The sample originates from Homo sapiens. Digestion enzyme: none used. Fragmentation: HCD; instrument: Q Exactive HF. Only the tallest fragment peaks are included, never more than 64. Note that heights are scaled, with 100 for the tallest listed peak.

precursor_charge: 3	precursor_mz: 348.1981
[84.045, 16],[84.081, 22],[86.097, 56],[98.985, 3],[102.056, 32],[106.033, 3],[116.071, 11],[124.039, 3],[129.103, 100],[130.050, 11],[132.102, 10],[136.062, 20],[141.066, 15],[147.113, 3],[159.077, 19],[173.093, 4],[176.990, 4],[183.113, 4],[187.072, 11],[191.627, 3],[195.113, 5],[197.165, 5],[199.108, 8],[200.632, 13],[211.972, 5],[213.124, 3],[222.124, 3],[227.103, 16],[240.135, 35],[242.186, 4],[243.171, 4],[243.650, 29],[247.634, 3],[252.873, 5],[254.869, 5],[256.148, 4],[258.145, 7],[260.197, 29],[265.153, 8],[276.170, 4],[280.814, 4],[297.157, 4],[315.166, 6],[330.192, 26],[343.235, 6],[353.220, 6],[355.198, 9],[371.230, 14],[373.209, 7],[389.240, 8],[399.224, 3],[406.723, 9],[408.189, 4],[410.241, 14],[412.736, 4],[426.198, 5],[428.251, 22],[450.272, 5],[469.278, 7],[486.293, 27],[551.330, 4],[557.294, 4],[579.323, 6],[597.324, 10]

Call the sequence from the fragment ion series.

The 3+ precursor ion, m/z 348.1981, has neutral mass 1041.572 Da.

With water plus a proton (19.018) as the starting point, the y ladder from the C-terminus reads:
y1 132.102: +113.084 = L/I
y2 260.197: +128.095 = K
y3 389.240: +129.043 = E
y4 486.293: +97.053 = P
From the end of the y ladder to the whole peptide (MH+): 556.29 = an open gap

The b series is read from the N-terminus and starts from a proton (1.007):
b ion 187.072: +186.065 = a gap, perhaps W, or A + D, or E + G
b ion 315.166: +128.094 = K
b ion 428.251: +113.085 = L/I
b ion 557.294: +129.043 = E

From these steps alone: (186.065 Da)KLEPEKL. L = Leu or Ile.

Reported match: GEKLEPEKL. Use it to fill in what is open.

GE weighs 186.064, for the gap of 186.065.
The whole peptide comes to 1041.571 Da, against 1041.572 measured.

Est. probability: 0.99
Marked peaks: imm E-H2O (84.045), imm K-NH3 (84.081), imm L/I (86.097), imm E (102.056), y(1) (132.102), a(2) (159.077), b(2) (187.072), y(2)-H2O (242.186), y(2)-NH3 (243.171), y(4)(2+) (243.650), y(2) (260.197), b(3)-H2O (297.157), b(3) (315.166), internal-PEK (355.198), y(3)-H2O (371.230), y(3) (389.240), b(4)-H2O (410.241), b(4) (428.251), y(4) (486.293), b(5) (557.294), y(5)-H2O (597.324)